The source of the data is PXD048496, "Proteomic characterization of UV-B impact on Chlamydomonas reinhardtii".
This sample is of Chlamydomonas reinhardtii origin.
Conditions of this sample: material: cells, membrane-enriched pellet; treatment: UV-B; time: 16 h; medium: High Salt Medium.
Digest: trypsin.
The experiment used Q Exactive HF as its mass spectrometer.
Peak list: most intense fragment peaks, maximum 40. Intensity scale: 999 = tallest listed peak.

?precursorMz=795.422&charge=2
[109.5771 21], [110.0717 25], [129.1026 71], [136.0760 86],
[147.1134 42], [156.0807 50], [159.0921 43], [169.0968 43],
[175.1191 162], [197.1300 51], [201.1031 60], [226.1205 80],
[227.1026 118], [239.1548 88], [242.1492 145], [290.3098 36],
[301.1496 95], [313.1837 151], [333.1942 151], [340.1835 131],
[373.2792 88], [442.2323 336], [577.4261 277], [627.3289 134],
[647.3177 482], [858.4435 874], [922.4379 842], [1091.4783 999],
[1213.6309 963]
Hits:
1) GAIAELIFQPM(+15.99)VER, 90%
Formula: C71H116N18O21S; Calculated monoisotopic mass: 1588.8283 Da; Matched intensity: 45%; Bonds covered: 6 of 13; Species: Chlamydomonas reinhardtii; Order not fixed by the main ion series: G1-I3, F8-Q9, P10-E13
Peaks accounted for:
858.4435 → y7-CH4SO+
922.4379 → y7+
647.3177 → y5+
442.2323 → b5+
175.1191 → y1+
313.1837 → b4+
242.1492 → b3+